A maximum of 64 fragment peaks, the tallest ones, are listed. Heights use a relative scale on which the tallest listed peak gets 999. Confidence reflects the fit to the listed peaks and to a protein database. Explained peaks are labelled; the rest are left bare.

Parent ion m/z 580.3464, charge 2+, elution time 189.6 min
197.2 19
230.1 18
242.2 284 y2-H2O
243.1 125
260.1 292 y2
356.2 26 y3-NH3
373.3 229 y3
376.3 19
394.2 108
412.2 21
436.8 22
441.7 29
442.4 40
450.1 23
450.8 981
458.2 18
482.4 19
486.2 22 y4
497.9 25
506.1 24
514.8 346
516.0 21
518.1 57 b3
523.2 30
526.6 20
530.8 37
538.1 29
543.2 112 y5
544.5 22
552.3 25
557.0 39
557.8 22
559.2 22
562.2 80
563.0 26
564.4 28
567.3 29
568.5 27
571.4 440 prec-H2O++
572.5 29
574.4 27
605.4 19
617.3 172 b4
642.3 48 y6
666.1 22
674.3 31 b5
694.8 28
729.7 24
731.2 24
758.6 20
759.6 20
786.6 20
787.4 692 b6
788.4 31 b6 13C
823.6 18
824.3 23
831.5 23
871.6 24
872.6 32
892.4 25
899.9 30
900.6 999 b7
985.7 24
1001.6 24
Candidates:
  [+229.1629]-NSSVGLIQL | 99%
Mods: a TMT 6/10/11-plex tag on the N-terminus; Calculated mass: 1158.6811 Da; Bond coverage: 5 of 8; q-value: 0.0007; Neutral mass: 1158.678 Da; Cleavage: one end was not made by the enzyme; Residues whose order the peaks leave open: N1-S3, Q8-L9

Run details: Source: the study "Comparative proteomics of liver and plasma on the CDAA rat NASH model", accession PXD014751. Species: Rattus norvegicus. Rats were fed a choline-deficient L-amino acid-defined (CDAA) diet with cholesterol to induce NASH or a choline-supplemented (CSAA) control diet, and liver and plasma were profiled by TMT proteomics at 12 weeks to find fibrosis-predictive plasma biomarkers. Healthy and diseased animals were distributed equally across TMT plexes, and the results were integrated with liver RNA-Seq and histology. Sample conditions: strain: Han Wistar (RjHan:WI); time: 12 weeks on diet; diet: CDAA and CSAA animals mixed in one TMT plex. Protein digestion was performed with trypsin. The instrument was Orbitrap Fusion Lumos, and the fragmentation method was CID. MS2 resolution: low (0.5 m/z tolerance).